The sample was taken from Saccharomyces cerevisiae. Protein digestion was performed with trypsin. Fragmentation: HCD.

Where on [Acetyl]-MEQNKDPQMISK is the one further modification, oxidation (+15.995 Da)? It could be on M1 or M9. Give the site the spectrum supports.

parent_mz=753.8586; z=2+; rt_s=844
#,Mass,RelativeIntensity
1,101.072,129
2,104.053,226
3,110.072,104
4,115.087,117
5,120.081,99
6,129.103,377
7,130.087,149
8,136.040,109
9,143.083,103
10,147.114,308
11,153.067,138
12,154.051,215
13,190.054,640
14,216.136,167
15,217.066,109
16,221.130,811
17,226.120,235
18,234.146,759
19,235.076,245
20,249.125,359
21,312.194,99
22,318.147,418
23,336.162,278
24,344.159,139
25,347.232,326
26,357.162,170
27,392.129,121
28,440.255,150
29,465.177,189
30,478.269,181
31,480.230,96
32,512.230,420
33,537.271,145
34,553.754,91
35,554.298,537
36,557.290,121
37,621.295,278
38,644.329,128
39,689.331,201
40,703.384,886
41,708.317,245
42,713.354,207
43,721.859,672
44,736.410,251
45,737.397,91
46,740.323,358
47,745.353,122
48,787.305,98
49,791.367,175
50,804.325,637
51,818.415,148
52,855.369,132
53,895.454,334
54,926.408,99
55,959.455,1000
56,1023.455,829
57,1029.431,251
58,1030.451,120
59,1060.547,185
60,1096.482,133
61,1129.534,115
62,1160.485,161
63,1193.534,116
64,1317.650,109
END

M1 fits b1 at 190.054, y6 at 703.384 and b6 at 804.325; the alternative, M9, fails to. With the modification at M1, the peptide reads [Acetyl]-M[Oxidation]EQNKDPQMISK.

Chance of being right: 0.90
Peak assignments: 147.114 is y1, 234.146 is y2, 347.232 is y3, 478.269 is y4, 703.384 is y6, 818.415 is y7, 1060.547 is y9, 1317.650 is y11, 190.054 is b1, 804.325 is b6, 1029.431 is b8, 1160.485 is b9, 129.103 is y1-H2O, 130.087 is y1-NH3, 216.136 is y2-H2O, 740.323 is b6-CH4SO, 787.305 is b6-NH3, 1096.482 is b9-CH4SO, 721.859 is p-CH4SO++, 745.353 is p-NH3++, 357.162 is internal-PQM, 101.072 is imm Q, 104.053 is imm M